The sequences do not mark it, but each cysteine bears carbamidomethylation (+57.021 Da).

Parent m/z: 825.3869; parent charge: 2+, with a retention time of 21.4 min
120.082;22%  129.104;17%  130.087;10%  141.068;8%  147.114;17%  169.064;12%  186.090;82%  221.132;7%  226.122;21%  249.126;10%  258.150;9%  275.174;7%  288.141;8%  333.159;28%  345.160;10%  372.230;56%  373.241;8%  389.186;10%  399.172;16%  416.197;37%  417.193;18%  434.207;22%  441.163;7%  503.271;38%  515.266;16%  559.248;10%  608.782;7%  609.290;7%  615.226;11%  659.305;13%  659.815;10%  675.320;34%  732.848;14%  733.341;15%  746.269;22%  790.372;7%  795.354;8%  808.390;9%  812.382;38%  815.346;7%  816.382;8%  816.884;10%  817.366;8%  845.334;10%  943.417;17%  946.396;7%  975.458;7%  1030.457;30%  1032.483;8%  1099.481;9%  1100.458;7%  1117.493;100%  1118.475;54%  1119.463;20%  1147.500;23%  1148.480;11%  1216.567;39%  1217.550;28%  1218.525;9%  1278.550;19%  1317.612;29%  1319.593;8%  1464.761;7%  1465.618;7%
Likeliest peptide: ANFTVSSMHGDMPQK (prob. 0.99)
Formula: C69H108N20O23S2
Mass error: +15.4 ppm
Intensity explained: 72%
Cleavages seen: 13 of 14
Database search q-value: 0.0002
Organism: Homo sapiens
Observed mass: 1648.759 Da
Residues whose order the peaks leave open: A1-N2
Labelled peaks:
- immonium F, 120.082
- y1-H2O, 129.104
- y1-NH3, 130.087
- y1, 147.114
- b2-NH3, 169.064
- b2, 186.090
- internal FT-CO, 221.132
- internal PQ, 226.122
- internal FT, 249.126
- y2-NH3, 258.150
- y2, 275.174
- b3, 333.159
- y3, 372.230
- b4-H2O, 416.197
- b4, 434.207
- internal MHGD, 441.163
- y4, 503.271
- b5-H2O, 515.266
- y10^2, 559.248
- y11^2, 608.782
- y12^2, 659.305
- y6, 675.320
- y13^2, 732.848
- y7-NH3, 795.354
- y7, 812.382
- prec-H2O^2, 816.382
- prec-H2O^2 iso1, 816.884
- y8, 943.417
- b9, 975.458
- y9, 1030.457
- b10, 1032.483
- y10-H2O, 1099.481
- y10-NH3, 1100.458
- y10, 1117.493
- b11, 1147.500
- y11, 1216.567
- b12, 1278.550
- y12, 1317.612

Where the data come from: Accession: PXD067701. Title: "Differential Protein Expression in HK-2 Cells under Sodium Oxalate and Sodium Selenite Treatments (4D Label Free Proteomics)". Sample: Homo sapiens. Recorded for this sample: strain: HK-2; material: cells. Proteolysis was carried out with trypsin. Fragmentation: HCD; instrument: Q Exactive.